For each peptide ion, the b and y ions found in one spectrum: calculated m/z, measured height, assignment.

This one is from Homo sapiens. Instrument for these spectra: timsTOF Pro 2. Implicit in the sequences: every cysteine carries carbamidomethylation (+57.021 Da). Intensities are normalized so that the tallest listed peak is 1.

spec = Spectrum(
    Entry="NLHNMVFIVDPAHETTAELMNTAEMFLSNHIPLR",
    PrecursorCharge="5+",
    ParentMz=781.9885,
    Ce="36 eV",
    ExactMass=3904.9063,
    mz=[318.203,355.176,365.193,375.224,385.256,418.741,428.710,475.283,479.236,485.252,498.340,534.787,548.817,610.277,614.337,635.399,678.858,709.345,714.377,744.874,749.442,764.901,809.396,821.922,836.474,856.413,859.920,887.442,910.443,943.984,945.962,949.558,969.497,1008.506,1010.483,1044.024,1067.025,1068.566,1094.548,1096.626,1132.546,1145.072,1183.593,1189.567,1209.593,1227.667,1275.609,1313.641,1356.709,1427.746,1525.757,1528.794],
    intensity=[0.19,0.10,0.27,0.19,1.00,0.33,0.43,0.22,0.41,0.23,0.12,0.08,0.23,0.25,0.35,0.26,0.23,0.33,0.37,0.10,0.22,0.24,0.04,0.32,0.29,0.41,0.11,0.04,0.26,0.09,0.38,0.30,0.19,0.09,0.38,0.10,0.28,0.19,0.18,0.23,0.20,0.11,0.11,0.07,0.22,0.25,0.10,0.03,0.11,0.03,0.08,0.05],
    ann=["y5(2+)","b6(2+)","b3","y6(2+)","y3","y7(2+)","b7(2+)","y8(2+)","b4","b8(2+)","y4","b9(2+)","y9(2+)","b5","y10(2+)","y5","y11(2+)","b6","y12(2+)","b13(2+)","y6","y13(2+)","b14(2+)","y14(2+)","y7","b7","b15(2+)","y15(2+)","b16(2+)","y16(2+)","b17(2+)","y8","b8","y17(2+)","b18(2+)","y18(2+)","b19(2+)","b9","y19(2+)","y9","b20(2+)","y20(2+)","b10","b21(2+)","y21(2+)","y10","b23(2+)","y23(2+)","y11","y12","y27(2+)","y13"]
)

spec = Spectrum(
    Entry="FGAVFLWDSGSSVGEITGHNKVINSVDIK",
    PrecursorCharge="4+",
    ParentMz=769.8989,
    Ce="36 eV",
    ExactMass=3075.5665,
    mz=[260.197,276.134,375.203,444.263,474.292,522.271,561.324,565.332,633.862,635.355,662.373,675.367,712.896,788.451,833.960,862.471,912.005,936.461,955.521,999.037,1027.547,1071.063,1128.577,1129.658,1221.617,1323.738,1465.738,1539.711,1666.912],
    intensity=[0.60,0.47,0.26,0.34,0.42,0.25,0.40,0.10,0.22,0.43,0.60,0.57,0.39,0.10,0.25,1.00,0.40,0.19,0.81,0.08,0.55,0.90,0.24,0.25,0.28,0.09,0.21,0.41,0.32],
    ann=["y2","b3","b4","y8(2+)","y4","b5","y5","y10(2+)","y11(2+)","b6","y12(2+)","y6","y13(2+)","y7","y15(2+)","y16(2+)","y17(2+)","b8","y18(2+)","y19(2+)","y20(2+)","y21(2+)","y22(2+)","y10","y23(2+)","y12","b28(2+)","b15","y15"]
)

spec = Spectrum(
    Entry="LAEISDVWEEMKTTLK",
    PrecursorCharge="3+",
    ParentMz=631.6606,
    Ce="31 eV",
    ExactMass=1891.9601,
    mz=[314.171,462.292,583.300,590.387,632.834,690.347,721.428,733.863,790.405,850.470,854.927,979.513,1165.592,1264.661,1466.720],
    intensity=[0.35,0.32,0.90,0.39,1.00,0.91,0.55,0.35,0.32,0.96,0.48,0.93,0.57,0.32,0.36],
    ann=["b3","y4","y9(2+)","y5","y10(2+)","y11(2+)","y6","y12(2+)","y13(2+)","y7","y14(2+)","y8","y9","y10","y12"]
)